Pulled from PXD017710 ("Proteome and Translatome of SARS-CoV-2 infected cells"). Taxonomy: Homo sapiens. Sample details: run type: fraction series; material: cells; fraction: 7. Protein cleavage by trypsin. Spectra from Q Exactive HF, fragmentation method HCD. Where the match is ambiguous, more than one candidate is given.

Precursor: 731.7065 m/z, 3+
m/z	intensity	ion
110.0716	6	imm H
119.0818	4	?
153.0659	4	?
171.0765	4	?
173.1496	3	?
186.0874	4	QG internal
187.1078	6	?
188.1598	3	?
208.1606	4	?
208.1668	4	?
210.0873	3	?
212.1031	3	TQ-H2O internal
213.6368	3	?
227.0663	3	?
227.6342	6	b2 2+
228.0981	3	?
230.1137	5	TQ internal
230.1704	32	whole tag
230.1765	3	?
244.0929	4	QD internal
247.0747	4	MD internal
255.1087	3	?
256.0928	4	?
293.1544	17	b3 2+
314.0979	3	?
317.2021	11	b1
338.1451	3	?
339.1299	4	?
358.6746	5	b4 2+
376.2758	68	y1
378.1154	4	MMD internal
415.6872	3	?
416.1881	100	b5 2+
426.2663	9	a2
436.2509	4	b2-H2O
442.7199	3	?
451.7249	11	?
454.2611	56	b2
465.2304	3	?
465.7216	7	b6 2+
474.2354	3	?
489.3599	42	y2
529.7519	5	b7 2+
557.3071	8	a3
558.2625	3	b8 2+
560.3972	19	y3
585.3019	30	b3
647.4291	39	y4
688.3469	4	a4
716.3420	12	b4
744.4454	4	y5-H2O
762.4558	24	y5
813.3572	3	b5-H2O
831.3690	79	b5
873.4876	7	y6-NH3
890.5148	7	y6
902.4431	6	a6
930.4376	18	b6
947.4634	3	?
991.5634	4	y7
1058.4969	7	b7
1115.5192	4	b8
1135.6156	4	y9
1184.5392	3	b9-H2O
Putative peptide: [TMT6plex]-SHMMDVQGSTQDSAIK[TMT6plex]
Chance of being right: 99%
PTMs: a TMT 6/10/11-plex tag on the N-terminus and a TMT 6/10/11-plex tag on K16
Formula: C85[13C]8H155N23[15N]2O31S2
Calculated monoisotopic mass: 2192.0971 Da
Cleavages seen: 15 of 15
Protein: Protein disulfide-isomerase A4 (PDIA4, P13667)
Precursor neutral mass: 2192.098 Da
Order taken from the database: none